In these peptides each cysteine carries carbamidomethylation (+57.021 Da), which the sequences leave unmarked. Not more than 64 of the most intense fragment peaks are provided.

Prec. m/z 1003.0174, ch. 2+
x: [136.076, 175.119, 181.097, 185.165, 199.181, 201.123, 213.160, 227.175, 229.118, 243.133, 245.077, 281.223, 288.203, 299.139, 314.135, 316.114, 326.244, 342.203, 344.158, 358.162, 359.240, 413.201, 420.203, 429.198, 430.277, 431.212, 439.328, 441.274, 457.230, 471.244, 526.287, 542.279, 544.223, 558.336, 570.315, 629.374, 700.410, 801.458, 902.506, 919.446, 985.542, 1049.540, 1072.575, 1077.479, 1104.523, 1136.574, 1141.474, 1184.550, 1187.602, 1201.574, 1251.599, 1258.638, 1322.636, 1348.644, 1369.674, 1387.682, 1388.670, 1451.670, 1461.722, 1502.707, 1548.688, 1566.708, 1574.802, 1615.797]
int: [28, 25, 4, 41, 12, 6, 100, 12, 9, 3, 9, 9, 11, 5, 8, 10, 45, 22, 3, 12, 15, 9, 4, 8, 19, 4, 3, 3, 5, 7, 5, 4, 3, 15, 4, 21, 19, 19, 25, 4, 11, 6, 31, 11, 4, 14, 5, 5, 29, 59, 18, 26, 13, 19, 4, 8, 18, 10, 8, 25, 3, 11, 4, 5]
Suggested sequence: LVILDEADSM(+15.99)TTAAQAALR
Chance of being right: 99%
Formula: C84H145N23O31S
Monoisotopic mass: 2004.0198 Da
Precursor error: +0.2 ppm
Precursor neutral mass: 2004.020 Da
Peak assignments:
* 213.160 = b2
* 326.244 = b3
* 185.165 = a2
* 1072.575 = y11-CH4SO
* 1187.602 = y12-CH4SO
* 1258.638 = y13-CH4SO
* 175.119 = y1
* 902.506 = y9
* 1502.707 = y15-CH4SO
* 342.203 = internal-ILD
* 629.374 = y6
* 801.458 = y8
* 430.277 = y4
* 700.410 = y7
* 1251.599 = y12
* 558.336 = y5
* 359.240 = y3
* 1136.574 = y11
* 1322.636 = y13
* 227.175 = internal-IL
* 358.162 = internal-LDE
* 199.181 = internal-IL-CO
* 1566.708 = y15
* 985.542 = y10-CH4SO
* 288.203 = y2
* 1451.670 = y14
* 316.114 = internal-DEA
* 229.118 = internal-LD
* 245.077 = internal-DE
* 1387.682 = y14-CH4SO
* 429.198 = internal-LDEA
* 471.244 = internal-ILDE
* 201.123 = internal-LD-CO
* 1049.540 = y10
* 1615.797 = y16-CH4SO
* 1548.688 = y15-H2O
* 441.274 = internal-VILD
* 439.328 = b4

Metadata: The study's record names Spodoptera frugiperda and Trichoplusia ni. The sample: strain: Sf21; material: cells; extract: tryptic peptides, high pH reversed-phase prefractionated; method: MaxQuant Andromeda peak list, HCD FTMS. Proteolytic enzyme: trypsin. Fragment peaks have been charge-reduced to 1+ wherever their charge could be determined.